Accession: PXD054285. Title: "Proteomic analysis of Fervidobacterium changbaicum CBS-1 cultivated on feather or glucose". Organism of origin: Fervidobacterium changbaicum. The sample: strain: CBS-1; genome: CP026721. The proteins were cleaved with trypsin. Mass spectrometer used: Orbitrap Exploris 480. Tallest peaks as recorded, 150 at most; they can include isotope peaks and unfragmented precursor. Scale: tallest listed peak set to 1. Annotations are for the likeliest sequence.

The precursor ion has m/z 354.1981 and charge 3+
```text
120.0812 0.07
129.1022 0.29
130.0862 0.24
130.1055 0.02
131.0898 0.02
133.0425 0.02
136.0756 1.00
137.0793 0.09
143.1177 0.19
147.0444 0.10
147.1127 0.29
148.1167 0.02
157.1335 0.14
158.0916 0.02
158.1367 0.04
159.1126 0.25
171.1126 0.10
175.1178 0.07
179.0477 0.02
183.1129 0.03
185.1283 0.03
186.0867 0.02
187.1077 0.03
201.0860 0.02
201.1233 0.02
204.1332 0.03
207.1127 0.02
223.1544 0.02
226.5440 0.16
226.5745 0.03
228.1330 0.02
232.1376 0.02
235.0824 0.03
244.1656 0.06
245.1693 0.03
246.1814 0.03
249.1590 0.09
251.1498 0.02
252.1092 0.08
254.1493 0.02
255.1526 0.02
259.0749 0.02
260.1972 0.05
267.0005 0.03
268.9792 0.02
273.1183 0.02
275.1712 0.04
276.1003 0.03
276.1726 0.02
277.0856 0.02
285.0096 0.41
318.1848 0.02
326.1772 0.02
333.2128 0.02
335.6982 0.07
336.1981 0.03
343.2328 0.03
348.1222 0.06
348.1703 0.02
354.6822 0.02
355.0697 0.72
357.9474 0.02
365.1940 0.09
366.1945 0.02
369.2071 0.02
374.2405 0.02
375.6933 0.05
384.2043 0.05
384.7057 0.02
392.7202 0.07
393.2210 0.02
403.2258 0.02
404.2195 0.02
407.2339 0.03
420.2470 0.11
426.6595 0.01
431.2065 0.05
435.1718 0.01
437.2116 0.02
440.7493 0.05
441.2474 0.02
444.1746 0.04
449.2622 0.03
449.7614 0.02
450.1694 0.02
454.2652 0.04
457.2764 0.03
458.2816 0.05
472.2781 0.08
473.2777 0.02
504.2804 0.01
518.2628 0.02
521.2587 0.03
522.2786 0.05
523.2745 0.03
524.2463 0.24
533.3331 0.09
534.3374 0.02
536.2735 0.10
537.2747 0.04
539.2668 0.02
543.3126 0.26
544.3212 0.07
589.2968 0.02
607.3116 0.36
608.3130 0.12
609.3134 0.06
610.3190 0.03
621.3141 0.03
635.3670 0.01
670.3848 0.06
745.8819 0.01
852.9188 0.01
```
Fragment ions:
m/z 147.1127: y1
m/z 246.1814: y2
m/z 333.2128: y3
m/z 420.2470: y4
m/z 533.3331: y5
m/z 670.3848: y6
m/z 335.6982: y6²⁺
m/z 392.7202: y7²⁺
m/z 449.2622: y8²⁺
m/z 129.1022: y1-H2O
m/z 130.0862: y1-NH3
m/z 384.2043: y7-NH3²⁺
m/z 440.7493: y8-NH3²⁺
m/z 249.1590: a2
m/z 365.1940: int LNH
m/z 136.0756: imm Y
m/z 130.1055: y1-H2O iso1
m/z 131.0898: y1-NH3 iso1
m/z 137.0793: imm Y iso1
m/z 148.1167: y1 iso1
m/z 336.1981: y6²⁺ iso1
m/z 366.1945: int LNH iso1
m/z 384.7057: y7-NH3²⁺ iso1
m/z 393.2210: y7²⁺ iso1
m/z 441.2474: y8-NH3²⁺ iso1
m/z 449.7614: y8²⁺ iso1
m/z 534.3374: y5 iso1
Potential peptides:
1. YLNHLSSVK [0.99]
Modifications: none | Molecular formula: C48H77N13O14 | Theoretical neutral mass: 1059.5713 Da | Precursor mass error: +1.1 ppm | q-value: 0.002 | Measured neutral mass: 1059.572 Da | Order not fixed by the main ion series: none